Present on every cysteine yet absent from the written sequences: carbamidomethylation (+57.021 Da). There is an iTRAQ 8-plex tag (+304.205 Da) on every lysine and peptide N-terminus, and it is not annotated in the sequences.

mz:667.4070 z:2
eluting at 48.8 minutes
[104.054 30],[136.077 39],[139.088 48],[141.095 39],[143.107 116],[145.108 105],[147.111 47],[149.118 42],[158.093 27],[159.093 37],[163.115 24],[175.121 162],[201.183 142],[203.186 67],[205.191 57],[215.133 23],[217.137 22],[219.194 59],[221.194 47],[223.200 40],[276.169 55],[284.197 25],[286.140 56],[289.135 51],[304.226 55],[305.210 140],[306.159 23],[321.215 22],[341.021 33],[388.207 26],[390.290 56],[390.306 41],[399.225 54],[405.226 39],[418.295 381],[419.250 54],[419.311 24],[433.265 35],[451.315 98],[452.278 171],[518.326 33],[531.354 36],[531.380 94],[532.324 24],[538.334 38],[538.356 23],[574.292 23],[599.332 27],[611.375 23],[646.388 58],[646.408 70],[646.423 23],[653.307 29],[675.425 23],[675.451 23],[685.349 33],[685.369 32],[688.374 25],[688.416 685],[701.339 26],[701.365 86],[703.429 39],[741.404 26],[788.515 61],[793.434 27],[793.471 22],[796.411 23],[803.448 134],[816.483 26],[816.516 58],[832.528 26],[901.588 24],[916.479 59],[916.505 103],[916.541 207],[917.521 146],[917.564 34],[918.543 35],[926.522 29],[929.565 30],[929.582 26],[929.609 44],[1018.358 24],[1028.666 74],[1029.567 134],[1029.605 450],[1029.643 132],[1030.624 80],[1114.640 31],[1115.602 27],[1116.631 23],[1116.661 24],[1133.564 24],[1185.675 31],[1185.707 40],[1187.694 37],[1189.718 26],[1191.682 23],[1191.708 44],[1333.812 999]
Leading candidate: IIDGLLVMR, probability 0.99
Explained intensity: 45%
Bond coverage: 8 of 8
Protein match: Peptidyl-prolyl cis-trans isomerase (PPIH, G3XEW8)
Stretches of unproven order: none
Identified fragments: 175.121 -> y1, 306.159 -> y2, 405.226 -> y3, 688.416 -> y6, 803.448 -> y7, 916.541 -> y8, 418.295 -> b1, 531.380 -> b2, 646.408 -> b3, 703.429 -> b4, 816.516 -> b5, 929.609 -> b6, 1028.666 -> b7, 158.093 -> y1-NH3, 289.135 -> y2-NH3, 388.207 -> y3-NH3, 390.306 -> a1, 788.515 -> a5, 1333.812 -> parent, 284.197 -> int GLL, 286.140 -> int IDG, 399.225 -> int IDGL, 104.054 -> imm. M

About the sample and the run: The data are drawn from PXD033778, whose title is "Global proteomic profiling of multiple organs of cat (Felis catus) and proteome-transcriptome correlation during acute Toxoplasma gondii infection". Organism of origin: Felis catus. Recorded for this sample: time: 7 days post-infection. Proteolysis: trypsin. Instrument: TripleTOF 5600.